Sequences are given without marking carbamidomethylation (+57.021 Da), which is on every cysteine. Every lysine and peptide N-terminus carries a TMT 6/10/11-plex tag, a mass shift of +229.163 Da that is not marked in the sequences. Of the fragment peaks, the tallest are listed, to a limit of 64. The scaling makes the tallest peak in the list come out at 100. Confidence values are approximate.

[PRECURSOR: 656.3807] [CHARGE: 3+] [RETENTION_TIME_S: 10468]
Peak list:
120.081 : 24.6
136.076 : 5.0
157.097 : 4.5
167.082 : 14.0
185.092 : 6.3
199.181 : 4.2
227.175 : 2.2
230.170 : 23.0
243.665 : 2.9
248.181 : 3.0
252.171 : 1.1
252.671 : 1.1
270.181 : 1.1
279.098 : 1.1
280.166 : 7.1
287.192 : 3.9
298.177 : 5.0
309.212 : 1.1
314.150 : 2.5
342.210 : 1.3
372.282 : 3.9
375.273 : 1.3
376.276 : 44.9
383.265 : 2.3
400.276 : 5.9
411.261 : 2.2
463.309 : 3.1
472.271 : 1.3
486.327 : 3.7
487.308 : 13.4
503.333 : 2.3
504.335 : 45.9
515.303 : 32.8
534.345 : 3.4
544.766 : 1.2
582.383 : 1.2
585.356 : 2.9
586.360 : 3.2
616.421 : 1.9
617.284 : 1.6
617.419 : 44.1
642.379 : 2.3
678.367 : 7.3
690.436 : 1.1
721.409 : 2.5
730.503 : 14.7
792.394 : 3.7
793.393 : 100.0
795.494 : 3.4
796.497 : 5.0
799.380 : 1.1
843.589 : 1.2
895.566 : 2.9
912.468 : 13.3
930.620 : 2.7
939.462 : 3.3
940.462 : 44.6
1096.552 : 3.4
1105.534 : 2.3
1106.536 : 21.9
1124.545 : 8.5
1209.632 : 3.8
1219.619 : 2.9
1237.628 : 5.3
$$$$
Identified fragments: 120.08 -> imm(F) | 136.08 -> imm(Y) | 157.10 -> internal PS-CO | 167.08 -> internal PS-H2O | 185.09 -> internal PS | 199.18 -> internal LI-CO | 227.18 -> internal LI | 230.17 -> tag ion | 252.67 -> y(2)^2 | 279.10 -> internal DY | 280.17 -> internal PSL-H2O | 287.19 -> b(1) | 298.18 -> internal PSL | 309.21 -> y(3)^2 | 372.28 -> a(2) | 376.28 -> y(1) | 400.28 -> b(2) | 411.26 -> internal PSLI | 486.33 -> y(2)-H2O | 487.31 -> a(3) | 504.34 -> y(2) | 515.30 -> b(3) | 617.42 -> y(3) | 678.37 -> b(4) | 730.50 -> y(4) | 793.39 -> b(5) | 843.59 -> y(5) | 912.47 -> a(6) | 930.62 -> y(6) | 940.46 -> b(6) | 1096.55 -> a(8) | 1106.54 -> b(8)-H2O | 1124.55 -> b(8) | 1209.63 -> a(9) | 1219.62 -> b(9)-H2O | 1237.63 -> b(9)
Suggested sequence: GIDYDFPSLILQK, probability 99%
Modifications: only the fixed ones | Molecular formula: C87[13C]8H149N17[15N]2O25 | Intensity explained: 89% | Cleavages seen: 12 of 12 | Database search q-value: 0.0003 | Protein match: MKI67 FHA domain-interacting nucleolar phosphoprotein (NIFK, Q9BYG3) | Location: 180-192 | Organism: Homo sapiens

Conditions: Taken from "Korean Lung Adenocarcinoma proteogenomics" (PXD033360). Sample organism: Homo sapiens. The sample: material: lung tissue; clinical group: never-smoker lung adenocarcinoma without EGFR or ALK alteration; extract: tryptic peptides, high-pH reversed-phase fraction, global proteome; fraction: 14. The proteins had been digested by trypsin. Instrument used: Q Exactive. Fragmentation used: HCD.